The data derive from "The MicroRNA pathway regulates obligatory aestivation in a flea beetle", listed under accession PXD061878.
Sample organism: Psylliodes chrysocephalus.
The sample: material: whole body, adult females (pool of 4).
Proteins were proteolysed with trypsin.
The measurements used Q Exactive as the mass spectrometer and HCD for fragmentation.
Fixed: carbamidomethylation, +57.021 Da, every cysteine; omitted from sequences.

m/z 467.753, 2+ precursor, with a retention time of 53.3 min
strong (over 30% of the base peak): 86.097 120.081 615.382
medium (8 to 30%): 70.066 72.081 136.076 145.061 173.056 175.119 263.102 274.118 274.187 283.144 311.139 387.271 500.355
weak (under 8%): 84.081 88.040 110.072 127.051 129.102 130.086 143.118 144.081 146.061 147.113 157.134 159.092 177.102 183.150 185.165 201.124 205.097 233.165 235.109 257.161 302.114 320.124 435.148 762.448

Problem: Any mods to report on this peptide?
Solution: Nope.

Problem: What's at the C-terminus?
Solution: It is arginine (R).

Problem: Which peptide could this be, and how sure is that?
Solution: DGFDIIVR
Conf.: very high

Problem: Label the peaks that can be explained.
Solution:
* 175.119 = y1
* 274.187 = y2
* 387.271 = y3
* 500.355 = y4
* 615.382 = y5
* 762.448 = y6
* 173.056 = b2
* 320.124 = b3
* 435.148 = b4
* 257.161 = y2-NH3
* 302.114 = b3-H2O
* 88.040 = a1
* 145.061 = a2
* 177.102 = internal GF-CO
* 205.097 = internal GF
* 235.109 = internal FD-CO
* 263.102 = internal FD
* 72.081 = imm. V
* 86.097 = imm. L/I
* 120.081 = imm. F

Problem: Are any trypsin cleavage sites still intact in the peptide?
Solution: Count: 0.

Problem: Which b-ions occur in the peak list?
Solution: b2, b3 and b4.

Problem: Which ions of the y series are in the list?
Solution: y1, y2, y3, y4, y5 and y6.